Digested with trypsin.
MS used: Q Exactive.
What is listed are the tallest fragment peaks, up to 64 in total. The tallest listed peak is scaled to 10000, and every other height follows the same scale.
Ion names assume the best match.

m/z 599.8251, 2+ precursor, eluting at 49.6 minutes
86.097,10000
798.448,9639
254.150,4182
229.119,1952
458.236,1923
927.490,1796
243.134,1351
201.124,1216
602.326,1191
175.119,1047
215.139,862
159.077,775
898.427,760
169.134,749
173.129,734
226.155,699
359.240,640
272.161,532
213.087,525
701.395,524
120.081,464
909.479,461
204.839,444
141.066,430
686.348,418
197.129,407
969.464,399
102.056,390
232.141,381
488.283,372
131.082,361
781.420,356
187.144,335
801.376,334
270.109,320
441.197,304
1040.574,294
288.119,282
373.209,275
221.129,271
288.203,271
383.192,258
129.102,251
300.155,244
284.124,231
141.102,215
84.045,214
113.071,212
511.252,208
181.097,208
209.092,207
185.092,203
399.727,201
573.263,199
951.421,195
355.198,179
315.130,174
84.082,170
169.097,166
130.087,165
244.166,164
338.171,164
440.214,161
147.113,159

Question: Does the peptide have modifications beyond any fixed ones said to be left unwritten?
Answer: No, none to report.

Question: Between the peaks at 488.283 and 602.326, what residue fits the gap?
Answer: The interval measures 114.043 and matches asparagine (N), residue mass 114.043.

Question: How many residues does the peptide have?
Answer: A total of 11 residues.

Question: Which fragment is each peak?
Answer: 86.097 immonium L/I, 798.448 y7, 254.150 b3-18, 927.490 y8, 243.134 int IE, 602.326 y5, 175.119 y1, 215.139 int TI, 159.077 b2, 169.134 int PV-28, 359.240 y3, 272.161 b3, 701.395 y6, 909.479 y8-18, 141.066 b2-18, 197.129 int PV, 102.056 immonium E, 488.283 y4, 131.082 a2, 781.420 y7-17, 187.144 int TI-28, 1040.574 y9, 288.203 y2, 383.192 b4-18, 84.045 immonium E-18, 511.252 int PVNEA, 399.727 y7^2, 315.130 int NEA, 244.166 a3, 440.214 int EPVN

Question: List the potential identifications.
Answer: {"GTIEPVNEAIR": "99%"}